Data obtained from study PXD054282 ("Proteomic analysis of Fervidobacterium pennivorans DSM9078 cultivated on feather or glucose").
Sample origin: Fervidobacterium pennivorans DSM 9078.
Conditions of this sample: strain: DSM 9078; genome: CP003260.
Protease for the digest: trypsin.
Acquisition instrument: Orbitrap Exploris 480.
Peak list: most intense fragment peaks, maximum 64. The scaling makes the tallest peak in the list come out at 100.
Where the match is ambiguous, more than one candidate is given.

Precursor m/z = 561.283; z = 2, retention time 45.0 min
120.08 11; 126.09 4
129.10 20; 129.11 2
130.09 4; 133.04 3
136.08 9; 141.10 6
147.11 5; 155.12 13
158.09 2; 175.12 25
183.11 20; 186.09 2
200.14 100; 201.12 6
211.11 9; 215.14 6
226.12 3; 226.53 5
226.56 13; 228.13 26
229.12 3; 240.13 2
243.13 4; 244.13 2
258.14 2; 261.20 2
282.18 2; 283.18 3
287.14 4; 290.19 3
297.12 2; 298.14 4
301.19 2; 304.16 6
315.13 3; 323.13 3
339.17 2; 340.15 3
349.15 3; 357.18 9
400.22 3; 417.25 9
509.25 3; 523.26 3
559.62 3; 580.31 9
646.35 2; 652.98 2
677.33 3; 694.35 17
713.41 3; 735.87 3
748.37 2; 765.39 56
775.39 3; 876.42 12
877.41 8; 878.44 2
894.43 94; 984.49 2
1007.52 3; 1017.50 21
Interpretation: NLEANYLER [0.99]
Elemental formula: C48H76N14O17
Theoretical neutral mass: 1120.5513 Da
Matched intensity: 69%
Protein match: tRNA nucleotidyltransferase/poly(A) polymerase (Ferpe_1431, H9UDA9)
Protein's organism: Fervidobacterium pennivorans
Precursor neutral mass: 1120.551 Da
Fragment matches: 129.11: Imm-R, 136.08: Imm-Y, 158.09: y1-NH3+, 175.12: y1+, 186.09: int. AN, 200.14: a2+, 211.11: b2-NH3+, 215.14: int. LE-CO, 228.13: b2+, 243.13: int. LE, 287.14: y2-NH3+, 297.12: int. EAN-H2O, 304.16: y2+, 315.13: int. EAN, 339.17: b3-H2O+, 340.15: b3-NH3+, 349.15: int. ANY, 357.18: b3+, 400.22: y3-NH3+, 417.25: y3+, 580.31: y4+, 677.33: y5-NH3+, 694.35: y5+, 765.39: y6+, 876.42: y7-H2O+, 877.41: y7-NH3+, 894.43: y7+, 1007.52: y8+